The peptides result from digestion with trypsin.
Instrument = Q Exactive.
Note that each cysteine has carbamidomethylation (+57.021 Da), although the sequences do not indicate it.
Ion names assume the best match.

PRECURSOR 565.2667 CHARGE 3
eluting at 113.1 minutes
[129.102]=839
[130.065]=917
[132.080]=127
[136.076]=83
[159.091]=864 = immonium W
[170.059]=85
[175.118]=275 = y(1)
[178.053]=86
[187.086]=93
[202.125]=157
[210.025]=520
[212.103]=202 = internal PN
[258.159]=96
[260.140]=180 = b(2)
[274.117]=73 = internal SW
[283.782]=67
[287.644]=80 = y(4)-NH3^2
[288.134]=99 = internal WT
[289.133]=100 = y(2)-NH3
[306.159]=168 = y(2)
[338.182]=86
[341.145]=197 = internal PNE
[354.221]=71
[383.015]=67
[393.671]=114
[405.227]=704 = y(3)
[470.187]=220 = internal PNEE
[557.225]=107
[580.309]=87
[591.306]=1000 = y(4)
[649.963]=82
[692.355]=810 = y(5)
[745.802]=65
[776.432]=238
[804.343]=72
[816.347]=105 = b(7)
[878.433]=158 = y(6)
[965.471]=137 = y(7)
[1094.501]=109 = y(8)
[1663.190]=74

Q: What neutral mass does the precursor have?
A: 1692.778 Da [(m/z − 1.00728) × 3].

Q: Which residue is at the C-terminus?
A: Arginine (R)

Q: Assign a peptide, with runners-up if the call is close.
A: MKPNEESWTWVMR
Confidence: 0.99
Alternatives: none in contention

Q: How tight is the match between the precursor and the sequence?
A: The expected m/z is 565.2657, making the error +1.8 ppm.

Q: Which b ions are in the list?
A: b2 and b7.